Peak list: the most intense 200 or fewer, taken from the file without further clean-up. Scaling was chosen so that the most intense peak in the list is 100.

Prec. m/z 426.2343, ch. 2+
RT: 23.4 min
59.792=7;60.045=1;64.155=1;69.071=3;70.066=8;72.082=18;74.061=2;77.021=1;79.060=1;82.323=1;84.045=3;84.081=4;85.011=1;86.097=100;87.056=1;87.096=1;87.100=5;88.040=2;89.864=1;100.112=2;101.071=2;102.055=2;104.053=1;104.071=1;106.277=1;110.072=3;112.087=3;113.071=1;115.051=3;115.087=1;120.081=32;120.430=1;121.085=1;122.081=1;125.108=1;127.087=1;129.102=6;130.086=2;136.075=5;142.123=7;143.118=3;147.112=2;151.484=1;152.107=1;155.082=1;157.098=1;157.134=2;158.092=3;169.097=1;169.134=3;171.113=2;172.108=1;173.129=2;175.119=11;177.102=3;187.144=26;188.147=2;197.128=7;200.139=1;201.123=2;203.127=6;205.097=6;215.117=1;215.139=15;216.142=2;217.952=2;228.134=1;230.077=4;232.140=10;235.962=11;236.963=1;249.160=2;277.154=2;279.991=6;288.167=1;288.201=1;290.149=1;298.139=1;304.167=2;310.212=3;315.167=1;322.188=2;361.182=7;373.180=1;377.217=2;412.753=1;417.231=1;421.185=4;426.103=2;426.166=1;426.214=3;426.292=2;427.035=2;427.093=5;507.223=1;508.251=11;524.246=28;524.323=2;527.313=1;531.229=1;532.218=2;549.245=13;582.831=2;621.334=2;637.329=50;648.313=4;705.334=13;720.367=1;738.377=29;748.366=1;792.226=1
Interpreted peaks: 175.119 y1 +R; 232.140 y2 +G; 361.182 y3 +E; 524.246 y4 +Y; 637.329 y5 +L; 738.377 y6 +T; 215.139 b2 +IT; 158.092 y1-NH3; 507.223 y4-NH3; 720.367 y6-H2O; 197.128 b2-H2O; 310.212 b3-H2O; 187.144 a2; 417.231 precursor-H2O(2+); 249.160 LY-CO internal; 277.154 LY internal; 74.061 immonium T; 84.045 immonium E-H2O; 86.097 immonium L/I; 102.055 immonium E; 112.087 immonium R-NH3; 136.075 immonium Y; 87.100 immonium L/I M+1; 188.147 a2 M+1; 216.142 b2 M+1
ID: ITLYEGR
Estimated probability: 0.99
Calculated monoisotopic mass: 850.4549 Da; Explained intensity: 55%; Backbone bonds with an ion: 6 of 6; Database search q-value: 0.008

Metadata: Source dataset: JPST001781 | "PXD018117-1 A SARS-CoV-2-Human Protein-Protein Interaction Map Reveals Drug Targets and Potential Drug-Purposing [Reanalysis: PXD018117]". The proteins were cleaved with trypsin. The mass spectrometer used for acquisition was Q Exactive Plus.